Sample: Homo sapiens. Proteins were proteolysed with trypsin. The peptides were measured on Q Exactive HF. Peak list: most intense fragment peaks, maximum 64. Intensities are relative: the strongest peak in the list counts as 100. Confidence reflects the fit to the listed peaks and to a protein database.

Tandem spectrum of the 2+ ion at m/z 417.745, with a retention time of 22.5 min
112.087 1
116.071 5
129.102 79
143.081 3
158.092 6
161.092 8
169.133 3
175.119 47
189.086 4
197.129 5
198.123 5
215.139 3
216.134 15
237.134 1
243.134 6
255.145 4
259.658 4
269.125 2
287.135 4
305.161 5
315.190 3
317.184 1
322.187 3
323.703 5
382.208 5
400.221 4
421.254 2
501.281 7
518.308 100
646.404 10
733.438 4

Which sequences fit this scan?
TSKPVFR - near certain

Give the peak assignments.
518.308	y4
175.119	y1
216.134	int(SK)
646.404	y5
161.092	a2
501.281	y4-NH3
158.092	y1-NH3
197.129	int(PV)
323.703	y5++
305.161	y2-NH3
198.123	int(SK-H2O)
189.086	b2
259.658	y4++
733.438	y6
169.133	int(PV-CO)
322.187	y2
315.190	y5-NH3++
421.254	y3
112.087	imm. R-NH3
317.184	b3

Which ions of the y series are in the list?
y1, y2, y3, y4, y5 and y6.